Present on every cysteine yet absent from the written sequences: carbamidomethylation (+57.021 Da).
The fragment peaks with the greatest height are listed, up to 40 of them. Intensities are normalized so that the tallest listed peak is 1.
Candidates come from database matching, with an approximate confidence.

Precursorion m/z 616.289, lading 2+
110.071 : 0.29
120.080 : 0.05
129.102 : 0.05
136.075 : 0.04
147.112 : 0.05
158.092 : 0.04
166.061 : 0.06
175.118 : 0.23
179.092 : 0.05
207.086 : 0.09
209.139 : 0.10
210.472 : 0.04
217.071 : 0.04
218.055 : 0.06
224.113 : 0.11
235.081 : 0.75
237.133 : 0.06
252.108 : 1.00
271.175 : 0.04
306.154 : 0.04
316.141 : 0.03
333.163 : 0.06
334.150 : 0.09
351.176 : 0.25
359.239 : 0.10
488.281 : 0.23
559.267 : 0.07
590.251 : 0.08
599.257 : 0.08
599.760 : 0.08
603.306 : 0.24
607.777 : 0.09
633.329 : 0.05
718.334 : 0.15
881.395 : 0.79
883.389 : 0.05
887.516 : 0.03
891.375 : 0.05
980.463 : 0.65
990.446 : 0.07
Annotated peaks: {"175.118": "y1+", "359.239": "y3+", "488.281": "y4+", "603.306": "y5+", "718.334": "y6+", "881.395": "y7+", "980.463": "y8+", "559.267": "y9++", "252.108": "b2+", "351.176": "b3+", "158.092": "y1-NH3+", "271.175": "y2-NH3+", "235.081": "b2-NH3+", "333.163": "b3-H2O+", "334.150": "b3-NH3+", "224.113": "a2+", "607.777": "precursor-NH3++", "209.139": "HV-CO internal", "237.133": "HV internal", "110.071": "imm H", "136.075": "imm Y"}
Likeliest peptide: NHVYDDEALR
Assignment confidence: 99%
PTMs: none
Bond coverage: 8 of 9
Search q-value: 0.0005
Neutral mass: 1230.563 Da

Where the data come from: Cleavage enzyme: trypsin. These spectra were measured on Q Exactive HF-X.